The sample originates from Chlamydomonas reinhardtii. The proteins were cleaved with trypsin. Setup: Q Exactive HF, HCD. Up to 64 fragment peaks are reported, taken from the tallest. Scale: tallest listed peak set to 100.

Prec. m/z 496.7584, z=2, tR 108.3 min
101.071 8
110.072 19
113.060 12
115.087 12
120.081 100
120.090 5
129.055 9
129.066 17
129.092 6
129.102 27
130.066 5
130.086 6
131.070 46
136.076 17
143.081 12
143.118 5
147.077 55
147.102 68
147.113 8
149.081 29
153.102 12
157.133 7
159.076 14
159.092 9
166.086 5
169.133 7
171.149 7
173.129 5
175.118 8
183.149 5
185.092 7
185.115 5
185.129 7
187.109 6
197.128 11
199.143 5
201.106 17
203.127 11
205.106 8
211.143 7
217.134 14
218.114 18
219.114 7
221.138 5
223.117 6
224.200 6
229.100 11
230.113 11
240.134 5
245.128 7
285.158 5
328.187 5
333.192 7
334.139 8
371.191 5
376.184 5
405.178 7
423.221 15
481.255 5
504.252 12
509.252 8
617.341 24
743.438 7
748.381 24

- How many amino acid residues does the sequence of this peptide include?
  Residue count: 8.

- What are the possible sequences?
    FPMLGNWK: strong, 90%

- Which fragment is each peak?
  147.113 is y1, 333.192 is y2, 504.252 is y4, 617.341 is y5, 748.381 is y6, 423.221 is y7(2+), 245.128 is b2, 129.102 is y1-18, 130.086 is y1-17, 217.134 is a2, 285.158 is internal LGN, 120.081 is immonium F, 159.092 is immonium W

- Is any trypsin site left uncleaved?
  None.

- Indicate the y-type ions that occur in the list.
  y1, y2, y4, y5, y6 and y7.

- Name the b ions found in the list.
  b2.